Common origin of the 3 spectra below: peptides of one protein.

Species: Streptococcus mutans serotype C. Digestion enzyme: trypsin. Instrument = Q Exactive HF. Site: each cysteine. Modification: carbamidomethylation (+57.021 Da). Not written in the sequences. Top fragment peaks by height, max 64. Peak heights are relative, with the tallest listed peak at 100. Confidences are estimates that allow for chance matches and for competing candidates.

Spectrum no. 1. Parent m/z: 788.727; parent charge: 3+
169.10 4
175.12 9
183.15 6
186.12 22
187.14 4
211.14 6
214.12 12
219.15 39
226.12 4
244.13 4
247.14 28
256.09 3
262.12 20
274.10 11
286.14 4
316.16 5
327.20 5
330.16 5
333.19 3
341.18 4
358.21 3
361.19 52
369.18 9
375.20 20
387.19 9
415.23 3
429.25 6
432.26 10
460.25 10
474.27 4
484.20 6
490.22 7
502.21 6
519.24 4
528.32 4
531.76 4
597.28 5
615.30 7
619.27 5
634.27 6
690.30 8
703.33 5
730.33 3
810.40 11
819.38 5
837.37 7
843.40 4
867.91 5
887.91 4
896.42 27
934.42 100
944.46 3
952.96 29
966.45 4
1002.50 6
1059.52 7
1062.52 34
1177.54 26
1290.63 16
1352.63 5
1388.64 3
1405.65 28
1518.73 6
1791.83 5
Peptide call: VFNVLGDTIDLDKPFAEDAER
Probability correct: 0.99
Peaks accounted for: 175.12: y1; 375.20: y3; 490.22: y4; 619.27: y5; 690.30: y6; 837.37: y7; 934.42: y8; 1062.52: y9; 531.76: y9++; 1177.54: y10; 1290.63: y11; 1405.65: y12; 703.33: y12++; 1518.73: y13; 810.40: y14++; 867.91: y15++; 1791.83: y16; 896.42: y16++; 952.96: y17++; 1002.50: y18++; 1059.52: y19++; 247.14: b2; 361.19: b3; 460.25: b4; 1388.64: y12-NH3; 887.91: y16-NH3++; 944.46: y17-NH3++; 219.15: a2; 333.19: a3; 432.26: a4; 186.12: int. NV-CO; 214.12: int. NV; 244.13: int. DK; 256.09: int. GDT-H2O; 262.12: int. FN; 274.10: int. GDT; 286.14: int. LGD; 316.16: int. PFA; 327.20: int. NVL; 330.16: int. DTI; 341.18: int. DKP; 387.19: int. LGDT

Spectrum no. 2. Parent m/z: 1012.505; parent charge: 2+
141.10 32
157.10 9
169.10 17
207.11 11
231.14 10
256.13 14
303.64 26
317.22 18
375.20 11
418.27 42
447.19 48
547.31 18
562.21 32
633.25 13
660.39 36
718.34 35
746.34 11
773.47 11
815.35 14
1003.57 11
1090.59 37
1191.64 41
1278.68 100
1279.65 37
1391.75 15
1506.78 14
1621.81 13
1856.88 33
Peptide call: APSFDDLSTSTEILETGIK
Probability correct: 0.99
Peaks accounted for: 317.22: y3; 418.27: y4; 547.31: y5; 660.39: y6; 773.47: y7; 1003.57: y9; 1090.59: y10; 1191.64: y11; 1278.68: y12; 1391.75: y13; 1506.78: y14; 1621.81: y15; 169.10: b2; 256.13: b3; 633.25: b6; 746.34: b7; 815.35: b8-H2O; 141.10: a2; 718.34: a7; 447.19: int. PSFD; 562.21: int. PSFDD

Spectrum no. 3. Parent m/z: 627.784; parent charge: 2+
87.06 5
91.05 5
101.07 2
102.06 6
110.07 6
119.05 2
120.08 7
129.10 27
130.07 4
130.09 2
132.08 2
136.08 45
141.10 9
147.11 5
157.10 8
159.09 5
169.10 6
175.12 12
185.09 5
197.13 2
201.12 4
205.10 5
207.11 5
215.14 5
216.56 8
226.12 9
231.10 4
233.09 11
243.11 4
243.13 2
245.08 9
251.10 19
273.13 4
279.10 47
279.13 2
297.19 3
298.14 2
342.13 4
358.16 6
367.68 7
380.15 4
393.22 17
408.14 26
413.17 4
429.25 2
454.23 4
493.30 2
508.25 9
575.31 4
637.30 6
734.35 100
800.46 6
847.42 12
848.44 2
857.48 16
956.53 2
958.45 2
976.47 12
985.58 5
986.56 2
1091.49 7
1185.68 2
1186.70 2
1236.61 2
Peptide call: YDELPEDAFR
Probability correct: 0.99
Peaks accounted for: 175.12: y1; 393.22: y3; 508.25: y4; 637.30: y5; 734.35: y6; 367.68: y6++; 847.42: y7; 976.47: y8; 1091.49: y9; 279.10: b2; 408.14: b3; 958.45: y8-H2O; 251.10: a2; 380.15: a3; 215.14: int. EL-CO; 243.13: int. EL; 245.08: int. DE; 342.13: int. PED; 358.16: int. DEL; 413.17: int. PEDA; 102.06: imm. E; 120.08: imm. F; 136.08: imm. Y

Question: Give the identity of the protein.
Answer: ATP synthase subunit beta (atpD, P95789).

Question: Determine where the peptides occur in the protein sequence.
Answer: VFNVLGDTIDLDKPFAEDAER (92-112), APSFDDLSTSTEILETGIK (119-137), YDELPEDAFR (442-451).

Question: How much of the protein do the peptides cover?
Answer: Out of 468 residues, 50; that is 11%.